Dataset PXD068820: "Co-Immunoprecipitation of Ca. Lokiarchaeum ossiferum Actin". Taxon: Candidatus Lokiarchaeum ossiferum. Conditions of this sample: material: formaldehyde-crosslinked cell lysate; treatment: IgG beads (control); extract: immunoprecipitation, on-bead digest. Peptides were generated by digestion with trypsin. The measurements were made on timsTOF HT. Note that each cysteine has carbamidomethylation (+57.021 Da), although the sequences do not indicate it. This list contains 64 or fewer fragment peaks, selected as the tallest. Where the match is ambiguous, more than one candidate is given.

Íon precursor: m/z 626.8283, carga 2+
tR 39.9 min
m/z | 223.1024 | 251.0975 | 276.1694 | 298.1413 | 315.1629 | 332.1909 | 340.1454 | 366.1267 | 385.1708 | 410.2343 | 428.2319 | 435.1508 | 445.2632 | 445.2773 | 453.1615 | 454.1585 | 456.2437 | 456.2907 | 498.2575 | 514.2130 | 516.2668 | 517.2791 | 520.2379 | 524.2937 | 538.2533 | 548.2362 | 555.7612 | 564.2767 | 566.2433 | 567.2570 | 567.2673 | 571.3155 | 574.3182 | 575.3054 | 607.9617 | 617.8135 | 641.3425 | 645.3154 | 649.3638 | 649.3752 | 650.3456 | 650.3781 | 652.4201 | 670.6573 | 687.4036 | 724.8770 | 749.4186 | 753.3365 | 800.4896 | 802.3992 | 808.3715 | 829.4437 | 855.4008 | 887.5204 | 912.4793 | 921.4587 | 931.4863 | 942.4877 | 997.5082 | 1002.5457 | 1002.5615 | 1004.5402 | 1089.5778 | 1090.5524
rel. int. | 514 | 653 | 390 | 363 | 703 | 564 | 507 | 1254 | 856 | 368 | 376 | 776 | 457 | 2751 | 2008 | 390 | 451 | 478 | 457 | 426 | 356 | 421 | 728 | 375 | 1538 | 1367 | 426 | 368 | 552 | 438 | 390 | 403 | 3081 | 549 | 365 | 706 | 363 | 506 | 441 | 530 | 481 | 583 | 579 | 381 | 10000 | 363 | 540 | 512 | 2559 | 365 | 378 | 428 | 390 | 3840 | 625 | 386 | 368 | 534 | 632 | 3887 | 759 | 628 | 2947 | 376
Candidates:
1. YSDSILELQGK: very high
Modified residues: none
Theoretical neutral mass: 1251.6347 Da
Mass error: +5.9 ppm
From protein: Aminopeptidase (NEF87_002582, A0ABY6HVA7)
Taxon: Candidatus Lokiarchaeum
Ion assignments:
ion	m/z
y6	687.4036
y9	1002.5457
y8	887.5204
y5	574.3182
y10	1089.5778
y4	445.2773
y7	800.4896
b4	453.1615
a5	538.2533
b5-H2O	548.2362
b3	366.1267
b4-H2O	435.1508
precursor-H2O^2+	617.8135
y3-NH3	315.1629
y3	332.1909
b5	566.2433
b8	921.4587
b7	808.3715